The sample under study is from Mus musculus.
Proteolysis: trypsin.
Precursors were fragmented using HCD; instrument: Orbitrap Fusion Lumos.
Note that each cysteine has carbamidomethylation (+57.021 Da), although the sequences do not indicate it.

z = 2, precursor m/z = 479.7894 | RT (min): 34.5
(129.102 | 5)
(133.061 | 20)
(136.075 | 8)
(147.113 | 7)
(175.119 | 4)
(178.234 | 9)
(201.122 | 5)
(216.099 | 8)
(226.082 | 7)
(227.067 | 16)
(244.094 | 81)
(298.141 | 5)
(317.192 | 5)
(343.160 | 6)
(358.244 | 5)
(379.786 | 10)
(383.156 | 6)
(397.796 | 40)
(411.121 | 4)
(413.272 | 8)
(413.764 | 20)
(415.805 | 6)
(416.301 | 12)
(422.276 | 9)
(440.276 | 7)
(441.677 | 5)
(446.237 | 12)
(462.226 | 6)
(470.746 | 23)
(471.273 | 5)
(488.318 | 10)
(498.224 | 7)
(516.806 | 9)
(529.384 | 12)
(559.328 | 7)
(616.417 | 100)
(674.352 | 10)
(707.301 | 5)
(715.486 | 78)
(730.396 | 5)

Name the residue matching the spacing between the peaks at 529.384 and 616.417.
Observed 87.033, residue mass 87.032, matched to serine (S).

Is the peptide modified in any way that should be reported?
The answer is no.

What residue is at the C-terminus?
K, lysine.

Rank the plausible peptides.
DQVSILRK
Match probability: 99%

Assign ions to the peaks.
147.113 [y(1) +K] | 416.301 [y(3) +LR] | 529.384 [y(4) +I] | 616.417 [y(5) +S] | 715.486 [y(6) +V] | 358.244 [y(6)²⁺] | 422.276 [y(7)²⁺ +Q] | 244.094 [b(2) +DQ] | 343.160 [b(3) +V] | 129.102 [y(1)-H2O] | 413.272 [y(7)-H2O²⁺] | 413.764 [y(7)-NH3²⁺] | 226.082 [b(2)-H2O] | 227.067 [b(2)-NH3] | 216.099 [a(2)] | 471.273 [parent-NH3²⁺]

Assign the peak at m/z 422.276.
The signal at m/z 422.276 is annotated y(7)²⁺: the last 7 residues (QVSILRK), charge 2+.